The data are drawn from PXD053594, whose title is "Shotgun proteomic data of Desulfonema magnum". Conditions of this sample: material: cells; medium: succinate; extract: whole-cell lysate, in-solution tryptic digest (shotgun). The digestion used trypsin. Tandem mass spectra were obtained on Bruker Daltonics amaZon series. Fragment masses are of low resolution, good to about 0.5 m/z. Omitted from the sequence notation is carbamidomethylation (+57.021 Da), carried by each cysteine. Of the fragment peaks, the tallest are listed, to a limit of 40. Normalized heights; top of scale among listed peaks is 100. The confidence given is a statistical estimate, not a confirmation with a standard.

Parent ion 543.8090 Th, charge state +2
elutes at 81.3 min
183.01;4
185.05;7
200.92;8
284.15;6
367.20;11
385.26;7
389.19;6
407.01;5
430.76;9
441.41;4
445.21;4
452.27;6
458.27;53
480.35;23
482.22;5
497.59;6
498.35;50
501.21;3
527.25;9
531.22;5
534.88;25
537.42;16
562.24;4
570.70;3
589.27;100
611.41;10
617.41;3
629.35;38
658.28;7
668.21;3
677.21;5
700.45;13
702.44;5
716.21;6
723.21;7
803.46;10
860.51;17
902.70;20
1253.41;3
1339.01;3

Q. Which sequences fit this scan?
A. {"AIVTLMPGER": "firm"}

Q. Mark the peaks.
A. {"b2": 185.05, "b3": 284.15, "b4-18": 367.20, "b4": 385.26, "y4": 458.27, "b5-18": 480.35, "b5": 498.35, "parent-18^2": 534.88, "y5": 589.27, "b6-18": 611.41, "b6": 629.35, "y6": 702.44, "y7": 803.46}

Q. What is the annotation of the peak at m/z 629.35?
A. m/z 629.35 is assigned as b6, that is, the first 6 residues (AIVTLM), charge 1+.

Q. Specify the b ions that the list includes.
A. b2, b3, b4, b5 and b6.